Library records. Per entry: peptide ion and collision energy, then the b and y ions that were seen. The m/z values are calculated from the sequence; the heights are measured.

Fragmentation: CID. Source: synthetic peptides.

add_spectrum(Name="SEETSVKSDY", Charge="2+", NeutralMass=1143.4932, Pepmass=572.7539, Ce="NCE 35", peak_list=[(182.081, 31, "y1"), (217.082, 62, "b2"), (297.108, 11, "y2"), (346.124, 29, "b3"), (349.671, 1, "y6^2+"), (381.187, 3, "b7^2+"), (384.140, 15, "y3"), (400.195, 7, "y7^2+"), (424.703, 2, "b8^2+"), (447.172, 38, "b4"), (464.717, 15, "y8^2+"), (482.217, 48, "b9^2+"), (512.235, 89, "y4"), (529.238, 5, "y9^2+"), (534.204, 16, "b5"), (611.304, 49, "y5"), (633.273, 31, "b6"), (698.336, 71, "y6"), (761.368, 9, "b7"), (799.383, 85, "y7"), (848.400, 16, "b8"), (928.426, 100, "y8"), (963.427, 72, "b9")])

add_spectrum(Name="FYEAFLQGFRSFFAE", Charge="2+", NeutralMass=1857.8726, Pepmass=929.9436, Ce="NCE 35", peak_list=[(311.139, 4, "b2"), (366.166, 12, "y3"), (440.182, 5, "b3"), (511.219, 7, "b4"), (513.234, 3, "y4"), (600.266, 10, "y5"), (601.304, 3, "y10^2+"), (630.314, 8, "b10^2+"), (658.287, 11, "b5"), (673.830, 7, "b11^2+"), (710.356, 4, "y12^2+"), (747.364, 17, "b12^2+"), (756.367, 58, "y6"), (771.371, 21, "b6"), (774.878, 13, "y13^2+"), (820.898, 100, "b13^2+"), (856.409, 93, "y14^2+"), (899.430, 22, "b7"), (903.436, 16, "y7"), (956.451, 6, "b8"), (960.457, 72, "y8"), (1088.516, 39, "y9"), (1103.520, 22, "b9"), (1201.600, 34, "y10"), (1259.621, 42, "b10"), (1346.653, 12, "b11"), (1348.668, 17, "y11"), (1419.706, 9, "y12"), (1493.721, 48, "b12"), (1548.748, 3, "y13"), (1640.790, 11, "b13")])

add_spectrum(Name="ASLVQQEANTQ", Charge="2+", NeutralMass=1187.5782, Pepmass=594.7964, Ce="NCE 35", peak_list=[(248.124, 23, "y2"), (272.160, 12, "b3"), (362.167, 35, "y3"), (371.229, 65, "b4"), (433.204, 54, "y4"), (499.287, 58, "b5"), (562.247, 81, "y5"), (627.346, 69, "b6"), (690.305, 77, "y6"), (756.389, 77, "b7"), (818.364, 100, "y7"), (827.426, 58, "b8"), (917.432, 8, "y8"), (941.469, 35, "b9"), (1042.516, 73, "b10")])

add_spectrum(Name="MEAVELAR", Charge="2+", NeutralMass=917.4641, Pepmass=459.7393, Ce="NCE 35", peak_list=[(175.119, 4, "y1"), (244.645, 3, "y4^2+"), (246.156, 5, "y2"), (261.090, 41, "b2"), (332.127, 20, "b3"), (359.240, 10, "y3"), (431.196, 17, "b4"), (488.283, 37, "y4"), (560.238, 4, "b5"), (587.351, 25, "y5"), (658.388, 100, "y6"), (673.323, 3, "b6"), (744.360, 2, "b7"), (787.431, 14, "y7")])

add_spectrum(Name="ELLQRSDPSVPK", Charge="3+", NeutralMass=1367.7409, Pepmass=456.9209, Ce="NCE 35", peak_list=[(215.637, 2, "y4^2+"), (243.134, 3, "b2"), (244.166, 15, "y2"), (264.163, 61, "y5^2+"), (321.676, 2, "y6^2+"), (343.234, 2, "y3"), (356.218, 1, "b3"), (364.208, 2, "b6^2+"), (365.193, 1, "y7^2+"), (421.722, 4, "b7^2+"), (430.266, 4, "y4"), (443.243, 85, "y8^2+"), (470.248, 1, "b8^2+"), (507.272, 58, "y9^2+"), (527.319, 100, "y5"), (563.814, 23, "y10^2+"), (642.346, 5, "y6"), (729.378, 5, "y7")])

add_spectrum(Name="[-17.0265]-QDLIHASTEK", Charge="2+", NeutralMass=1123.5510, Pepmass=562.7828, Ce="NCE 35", peak_list=[(276.155, 2, "y2"), (336.669, 26, "y6^2+"), (340.150, 5, "b3"), (377.203, 5, "y3"), (393.211, 10, "y7^2+"), (425.209, 12, "b8^2+"), (449.753, 14, "y8^2+"), (453.234, 3, "b4"), (464.235, 24, "y4"), (535.272, 66, "y5"), (590.293, 37, "b5"), (661.330, 18, "b6"), (672.331, 100, "y6"), (748.362, 6, "b7"), (785.415, 6, "y7"), (849.410, 2, "b8"), (978.453, 15, "b9")])

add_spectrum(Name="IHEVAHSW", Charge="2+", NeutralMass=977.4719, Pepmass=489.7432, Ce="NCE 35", peak_list=[(205.097, 14, "y1"), (240.134, 2, "b4^2+"), (251.150, 71, "b2"), (292.129, 31, "y2"), (344.182, 14, "b6^2+"), (364.672, 2, "y6^2+"), (380.193, 21, "b3"), (387.698, 46, "b7^2+"), (429.188, 7, "y3"), (433.201, 92, "y7^2+"), (479.261, 7, "b4"), (500.225, 6, "y4"), (550.298, 7, "b5"), (599.294, 19, "y5"), (687.357, 30, "b6"), (728.336, 100, "y6"), (774.389, 11, "b7"), (865.395, 2, "y7")])

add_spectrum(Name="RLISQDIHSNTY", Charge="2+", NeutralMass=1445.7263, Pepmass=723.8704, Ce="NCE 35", peak_list=[(270.192, 2, "b2"), (283.129, 6, "y2"), (383.277, 10, "b3"), (397.172, 4, "y3"), (470.309, 3, "b4"), (482.272, 36, "b8^2+"), (484.204, 4, "y4"), (525.788, 23, "b9^2+"), (582.810, 55, "b10^2+"), (598.367, 10, "b5"), (621.263, 46, "y5"), (633.333, 62, "b11^2+"), (713.394, 100, "b6"), (734.347, 24, "y6"), (826.478, 68, "b7"), (849.374, 5, "y7"), (963.537, 60, "b8"), (977.432, 1, "y8"), (1050.569, 18, "b9"), (1064.464, 7, "y9"), (1177.548, 1, "y10")])

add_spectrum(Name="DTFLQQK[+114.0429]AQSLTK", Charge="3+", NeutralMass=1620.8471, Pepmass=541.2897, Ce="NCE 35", peak_list=[(217.082, 7, "b2"), (248.160, 1, "y2"), (364.150, 3, "b3"), (445.259, 11, "y7^2+"), (448.277, 4, "y4"), (477.234, 5, "b4"), (488.248, 6, "b7^2+"), (509.288, 11, "y8^2+"), (523.767, 7, "b8^2+"), (573.317, 12, "y9^2+"), (576.335, 8, "y5"), (587.796, 3, "b9^2+"), (605.293, 2, "b5"), (629.859, 22, "y10^2+"), (647.372, 14, "y6"), (703.394, 100, "y11^2+"), (733.352, 2, "b6"), (738.378, 1, "b12^2+")])

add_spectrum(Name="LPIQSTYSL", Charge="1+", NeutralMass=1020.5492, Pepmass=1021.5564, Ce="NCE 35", peak_list=[(324.228, 4, "b3"), (382.197, 2, "y3"), (452.287, 56, "b4"), (483.245, 3, "y4"), (539.319, 35, "b5"), (570.277, 11, "y5"), (640.366, 34, "b6"), (698.336, 38, "y6"), (803.430, 100, "b7"), (811.420, 7, "y7"), (890.462, 45, "b8"), (908.472, 41, "y8")])